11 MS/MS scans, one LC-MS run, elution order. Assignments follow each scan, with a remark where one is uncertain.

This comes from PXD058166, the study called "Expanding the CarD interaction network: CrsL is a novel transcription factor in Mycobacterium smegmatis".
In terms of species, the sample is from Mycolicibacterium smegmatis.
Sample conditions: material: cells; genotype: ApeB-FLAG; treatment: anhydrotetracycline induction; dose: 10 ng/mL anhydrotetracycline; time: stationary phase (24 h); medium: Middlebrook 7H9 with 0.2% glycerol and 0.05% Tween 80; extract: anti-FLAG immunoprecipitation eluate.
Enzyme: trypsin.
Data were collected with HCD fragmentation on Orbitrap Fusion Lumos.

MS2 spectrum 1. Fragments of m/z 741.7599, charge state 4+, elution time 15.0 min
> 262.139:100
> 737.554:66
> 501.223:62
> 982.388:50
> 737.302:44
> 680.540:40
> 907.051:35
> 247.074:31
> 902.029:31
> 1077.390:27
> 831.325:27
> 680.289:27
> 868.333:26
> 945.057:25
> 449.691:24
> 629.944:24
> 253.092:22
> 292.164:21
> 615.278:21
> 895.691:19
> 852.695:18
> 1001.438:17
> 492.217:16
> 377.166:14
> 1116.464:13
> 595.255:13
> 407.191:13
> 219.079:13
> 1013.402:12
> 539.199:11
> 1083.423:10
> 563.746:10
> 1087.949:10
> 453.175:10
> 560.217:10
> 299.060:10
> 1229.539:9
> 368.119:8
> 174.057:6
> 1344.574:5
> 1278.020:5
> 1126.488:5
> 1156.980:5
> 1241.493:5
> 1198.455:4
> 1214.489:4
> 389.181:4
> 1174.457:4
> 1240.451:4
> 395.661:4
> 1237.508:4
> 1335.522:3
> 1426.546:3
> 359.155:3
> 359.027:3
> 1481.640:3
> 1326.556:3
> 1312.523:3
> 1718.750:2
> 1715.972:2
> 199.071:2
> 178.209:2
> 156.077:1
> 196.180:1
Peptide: unknown

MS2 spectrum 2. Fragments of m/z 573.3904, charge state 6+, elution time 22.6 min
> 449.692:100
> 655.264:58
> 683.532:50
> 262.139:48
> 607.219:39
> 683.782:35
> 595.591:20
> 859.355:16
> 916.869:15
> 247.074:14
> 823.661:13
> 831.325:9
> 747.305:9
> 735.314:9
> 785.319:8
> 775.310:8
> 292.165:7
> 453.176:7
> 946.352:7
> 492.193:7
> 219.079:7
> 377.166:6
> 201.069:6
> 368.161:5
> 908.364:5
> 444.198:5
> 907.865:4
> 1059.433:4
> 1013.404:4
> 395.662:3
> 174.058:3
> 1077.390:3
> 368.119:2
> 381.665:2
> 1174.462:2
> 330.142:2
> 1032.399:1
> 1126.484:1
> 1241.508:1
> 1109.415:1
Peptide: unknown

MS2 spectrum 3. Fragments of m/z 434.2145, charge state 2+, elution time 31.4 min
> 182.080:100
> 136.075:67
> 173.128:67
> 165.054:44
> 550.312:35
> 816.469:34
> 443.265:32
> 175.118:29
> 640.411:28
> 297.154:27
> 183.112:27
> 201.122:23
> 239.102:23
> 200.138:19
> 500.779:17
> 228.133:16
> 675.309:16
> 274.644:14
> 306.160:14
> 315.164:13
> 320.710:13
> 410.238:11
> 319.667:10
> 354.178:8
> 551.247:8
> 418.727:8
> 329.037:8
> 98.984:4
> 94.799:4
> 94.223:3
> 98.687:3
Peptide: none found

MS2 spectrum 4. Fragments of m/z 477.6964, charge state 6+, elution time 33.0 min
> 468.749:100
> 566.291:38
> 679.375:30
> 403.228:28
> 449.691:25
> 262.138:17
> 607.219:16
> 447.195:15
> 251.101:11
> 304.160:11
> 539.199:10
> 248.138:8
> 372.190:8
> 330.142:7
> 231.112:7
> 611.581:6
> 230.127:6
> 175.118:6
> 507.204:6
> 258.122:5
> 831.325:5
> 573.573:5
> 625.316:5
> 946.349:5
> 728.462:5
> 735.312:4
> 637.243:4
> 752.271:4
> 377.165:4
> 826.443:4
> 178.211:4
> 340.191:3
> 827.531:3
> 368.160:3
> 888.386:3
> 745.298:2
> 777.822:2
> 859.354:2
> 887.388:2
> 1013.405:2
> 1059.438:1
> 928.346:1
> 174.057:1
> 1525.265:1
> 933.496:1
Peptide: none found

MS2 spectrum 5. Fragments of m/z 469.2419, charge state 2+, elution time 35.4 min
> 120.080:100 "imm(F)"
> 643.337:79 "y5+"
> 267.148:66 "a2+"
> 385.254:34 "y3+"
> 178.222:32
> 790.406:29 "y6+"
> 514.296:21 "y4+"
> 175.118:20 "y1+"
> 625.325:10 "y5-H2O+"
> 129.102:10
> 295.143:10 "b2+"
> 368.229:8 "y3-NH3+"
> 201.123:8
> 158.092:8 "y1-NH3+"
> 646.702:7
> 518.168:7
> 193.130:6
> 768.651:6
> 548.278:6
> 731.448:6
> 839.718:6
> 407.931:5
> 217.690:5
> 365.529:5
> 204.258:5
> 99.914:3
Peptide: FFEEPLR
Probability: 95%
Next best: nothing close
Mods: none | Calculated monoisotopic mass: 936.4705 Da | Mass error: -1.4 ppm | Share of listed intensity explained: 77% | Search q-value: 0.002 | Protein's organism: Mycolicibacterium smegmatis | Order not fixed by the main ion series: P5-L6

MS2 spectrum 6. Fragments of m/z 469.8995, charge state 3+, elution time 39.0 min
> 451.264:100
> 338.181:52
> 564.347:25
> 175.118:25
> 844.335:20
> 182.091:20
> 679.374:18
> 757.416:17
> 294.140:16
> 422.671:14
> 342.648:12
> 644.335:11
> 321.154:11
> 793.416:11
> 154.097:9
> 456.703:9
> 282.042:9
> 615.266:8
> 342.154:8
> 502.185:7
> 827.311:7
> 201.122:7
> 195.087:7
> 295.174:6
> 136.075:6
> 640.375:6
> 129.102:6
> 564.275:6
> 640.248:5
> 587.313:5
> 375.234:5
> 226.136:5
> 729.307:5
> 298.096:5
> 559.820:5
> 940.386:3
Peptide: no confident match

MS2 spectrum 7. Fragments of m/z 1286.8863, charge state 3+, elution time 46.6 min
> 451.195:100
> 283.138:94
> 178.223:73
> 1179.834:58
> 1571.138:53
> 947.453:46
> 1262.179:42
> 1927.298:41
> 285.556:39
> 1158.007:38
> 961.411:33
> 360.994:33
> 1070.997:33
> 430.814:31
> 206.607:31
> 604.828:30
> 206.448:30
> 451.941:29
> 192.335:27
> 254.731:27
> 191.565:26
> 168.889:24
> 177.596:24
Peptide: unknown

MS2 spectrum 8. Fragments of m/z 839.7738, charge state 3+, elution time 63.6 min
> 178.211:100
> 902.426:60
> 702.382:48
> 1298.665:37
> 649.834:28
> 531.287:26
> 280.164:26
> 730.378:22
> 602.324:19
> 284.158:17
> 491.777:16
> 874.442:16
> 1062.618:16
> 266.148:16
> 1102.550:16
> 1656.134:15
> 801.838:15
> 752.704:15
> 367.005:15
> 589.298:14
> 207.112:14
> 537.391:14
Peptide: none found

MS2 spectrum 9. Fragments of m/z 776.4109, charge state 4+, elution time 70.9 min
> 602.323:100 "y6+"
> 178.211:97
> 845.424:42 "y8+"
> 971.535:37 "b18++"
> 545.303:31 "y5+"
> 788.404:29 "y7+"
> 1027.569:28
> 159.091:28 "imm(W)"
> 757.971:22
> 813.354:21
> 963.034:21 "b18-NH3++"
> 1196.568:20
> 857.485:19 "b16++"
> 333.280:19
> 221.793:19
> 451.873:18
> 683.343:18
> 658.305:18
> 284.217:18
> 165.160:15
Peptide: FDLALGKLDLKPGMTLLDVGC[Carbamidomethyl]GWGGALER
Probability: 60%
Next best: nothing close

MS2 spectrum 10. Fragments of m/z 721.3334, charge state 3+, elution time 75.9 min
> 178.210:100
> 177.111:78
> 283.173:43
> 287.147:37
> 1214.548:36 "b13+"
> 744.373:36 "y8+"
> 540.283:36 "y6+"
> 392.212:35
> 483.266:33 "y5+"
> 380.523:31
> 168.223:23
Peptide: GFGGFGFGFDPGAGFGFGPGGPR
Probability: 60%
Next best: nothing close

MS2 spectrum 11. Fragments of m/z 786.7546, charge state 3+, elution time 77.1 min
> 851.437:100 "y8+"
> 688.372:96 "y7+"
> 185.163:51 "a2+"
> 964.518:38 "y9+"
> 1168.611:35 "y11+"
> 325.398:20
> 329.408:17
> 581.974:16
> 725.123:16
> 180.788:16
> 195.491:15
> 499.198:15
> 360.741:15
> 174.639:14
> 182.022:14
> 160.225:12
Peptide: IVSGASLLQGYTGFIYGGGLWAK
Probability: 60%
Next best: nothing close